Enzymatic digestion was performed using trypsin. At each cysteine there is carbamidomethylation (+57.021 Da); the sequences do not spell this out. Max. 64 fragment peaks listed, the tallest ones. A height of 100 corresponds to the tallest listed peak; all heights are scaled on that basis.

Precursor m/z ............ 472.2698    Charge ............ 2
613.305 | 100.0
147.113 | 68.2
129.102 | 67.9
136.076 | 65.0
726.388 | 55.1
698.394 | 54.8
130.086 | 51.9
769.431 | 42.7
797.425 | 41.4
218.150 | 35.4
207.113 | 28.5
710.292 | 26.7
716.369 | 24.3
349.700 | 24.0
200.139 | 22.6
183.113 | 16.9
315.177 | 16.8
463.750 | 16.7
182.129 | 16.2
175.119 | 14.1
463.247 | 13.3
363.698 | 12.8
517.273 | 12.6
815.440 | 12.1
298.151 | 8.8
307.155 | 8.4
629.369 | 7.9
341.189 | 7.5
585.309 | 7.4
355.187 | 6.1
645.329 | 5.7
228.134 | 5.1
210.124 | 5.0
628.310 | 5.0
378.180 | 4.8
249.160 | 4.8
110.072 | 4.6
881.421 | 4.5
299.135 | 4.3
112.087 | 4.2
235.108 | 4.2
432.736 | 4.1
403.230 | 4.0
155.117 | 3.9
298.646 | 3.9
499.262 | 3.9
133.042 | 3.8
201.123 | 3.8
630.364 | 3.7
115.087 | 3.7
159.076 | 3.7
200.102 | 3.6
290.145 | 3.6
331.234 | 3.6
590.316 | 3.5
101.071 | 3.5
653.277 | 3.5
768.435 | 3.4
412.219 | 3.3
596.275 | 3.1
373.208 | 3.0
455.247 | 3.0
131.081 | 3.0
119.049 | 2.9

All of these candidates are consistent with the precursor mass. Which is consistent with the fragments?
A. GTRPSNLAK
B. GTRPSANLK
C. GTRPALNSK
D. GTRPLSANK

Best fit: A

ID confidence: firm, 99%
Assigned peaks:
  147.113 y1
  218.150 y2
  331.234 y3
  159.076 b2
  315.177 b3
  499.262 b5
  613.305 b6
  307.155 b6(2+)
  726.388 b7
  363.698 b7(2+)
  797.425 b8
  129.102 y1-18
  130.086 y1-17
  200.139 y2-18
  201.123 y2-17
  768.435 y7-17
  298.151 b3-17
  596.275 b6-17
  298.646 b6-17(2+)
  355.187 b7-17(2+)
  131.081 a2
  585.309 a6
  698.394 a7
  769.431 a8
  228.134 internal-NL
  299.135 internal-PSN
  412.219 internal-PSNL
  112.087 imm. R-17